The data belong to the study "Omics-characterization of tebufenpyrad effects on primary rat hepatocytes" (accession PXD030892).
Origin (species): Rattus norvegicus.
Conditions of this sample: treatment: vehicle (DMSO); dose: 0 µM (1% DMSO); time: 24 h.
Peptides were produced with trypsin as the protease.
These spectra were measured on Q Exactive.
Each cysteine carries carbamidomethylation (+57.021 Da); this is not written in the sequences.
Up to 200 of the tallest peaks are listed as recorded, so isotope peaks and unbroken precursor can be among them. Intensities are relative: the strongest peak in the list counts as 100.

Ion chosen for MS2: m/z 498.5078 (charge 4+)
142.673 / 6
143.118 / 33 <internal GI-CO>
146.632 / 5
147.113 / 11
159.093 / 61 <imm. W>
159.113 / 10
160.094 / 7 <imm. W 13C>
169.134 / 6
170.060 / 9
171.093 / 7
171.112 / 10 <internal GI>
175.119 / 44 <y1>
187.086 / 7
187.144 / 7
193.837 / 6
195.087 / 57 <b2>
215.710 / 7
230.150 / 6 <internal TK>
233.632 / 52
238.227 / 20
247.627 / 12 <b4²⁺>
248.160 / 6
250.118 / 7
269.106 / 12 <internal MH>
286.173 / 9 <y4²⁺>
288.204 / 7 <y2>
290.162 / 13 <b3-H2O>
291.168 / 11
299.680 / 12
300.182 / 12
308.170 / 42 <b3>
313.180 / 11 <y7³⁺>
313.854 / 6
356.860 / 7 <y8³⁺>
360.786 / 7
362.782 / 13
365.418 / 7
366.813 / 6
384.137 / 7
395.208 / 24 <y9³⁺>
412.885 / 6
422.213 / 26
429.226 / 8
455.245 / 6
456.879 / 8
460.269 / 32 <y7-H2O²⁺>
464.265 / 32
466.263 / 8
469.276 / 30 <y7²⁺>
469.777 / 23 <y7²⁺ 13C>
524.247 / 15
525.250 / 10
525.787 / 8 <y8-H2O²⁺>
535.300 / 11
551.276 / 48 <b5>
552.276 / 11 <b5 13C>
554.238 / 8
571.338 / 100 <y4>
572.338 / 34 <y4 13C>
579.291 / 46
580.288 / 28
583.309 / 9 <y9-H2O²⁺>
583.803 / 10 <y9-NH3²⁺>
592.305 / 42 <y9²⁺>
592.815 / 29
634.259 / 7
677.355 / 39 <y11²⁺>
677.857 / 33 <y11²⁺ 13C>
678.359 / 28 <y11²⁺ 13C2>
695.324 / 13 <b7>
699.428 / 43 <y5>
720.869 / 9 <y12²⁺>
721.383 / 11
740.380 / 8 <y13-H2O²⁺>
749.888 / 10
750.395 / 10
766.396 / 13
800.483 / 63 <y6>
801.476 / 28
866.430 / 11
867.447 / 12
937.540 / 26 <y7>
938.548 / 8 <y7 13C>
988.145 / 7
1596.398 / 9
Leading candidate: HGIWGSGLDMHTKPWIR (prob. 99%)
Molecular formula: C91H135N27O22S | Monoisotopic mass: 1989.9996 Da | Precursor error: +1.3 ppm | Cleavages seen: 14 of 16 | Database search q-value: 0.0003 | Taxon: Rattus norvegicus | Precursor neutral mass: 1990.002 Da | Stretches of unproven order: H1-G2, P14-W15